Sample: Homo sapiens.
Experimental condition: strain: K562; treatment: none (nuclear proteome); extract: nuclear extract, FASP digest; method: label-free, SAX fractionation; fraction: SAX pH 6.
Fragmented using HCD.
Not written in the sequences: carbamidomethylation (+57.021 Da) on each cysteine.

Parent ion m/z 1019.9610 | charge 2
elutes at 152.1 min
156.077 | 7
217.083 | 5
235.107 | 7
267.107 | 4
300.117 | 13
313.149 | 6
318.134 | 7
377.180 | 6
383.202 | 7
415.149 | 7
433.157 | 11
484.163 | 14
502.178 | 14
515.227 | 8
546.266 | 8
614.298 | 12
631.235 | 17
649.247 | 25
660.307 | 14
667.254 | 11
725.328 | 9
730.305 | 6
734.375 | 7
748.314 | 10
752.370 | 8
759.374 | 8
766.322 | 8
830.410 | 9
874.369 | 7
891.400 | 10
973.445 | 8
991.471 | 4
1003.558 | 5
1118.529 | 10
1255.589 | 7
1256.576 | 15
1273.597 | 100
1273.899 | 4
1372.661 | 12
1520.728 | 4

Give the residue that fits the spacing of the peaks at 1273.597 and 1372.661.
Spacing 99.064 -> valine (V), residue mass 99.068.

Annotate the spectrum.
156.077 = y1, 383.202 = y3, 546.266 = y4, 660.307 = y5, 759.374 = y6, 830.410 = y7, 1273.597 = y11, 1372.661 = y12, 433.157 = b4, 667.254 = b6, 766.322 = b7, 267.107 = y2-NH3, 1255.589 = y11-H2O, 1256.576 = y11-NH3, 415.149 = b4-H2O, 502.178 = b5-H2O, 649.247 = b6-H2O, 748.314 = b7-H2O, 217.083 = int SE, 235.107 = int SF, 313.149 = int PTN, 377.180 = int VNY, 515.227 = int PTNMA, 614.298 = int PTNMAV

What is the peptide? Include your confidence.
DSETSFVPTNMAVNYVQH
Assignment confidence: almost certain

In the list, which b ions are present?
b4, b6 and b7.

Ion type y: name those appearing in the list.
y1, y3, y4, y5, y6, y7, y11 and y12.

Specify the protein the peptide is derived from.
Splicing factor C9orf78 (C9orf78, Q9NZ63), residues 207 to 224.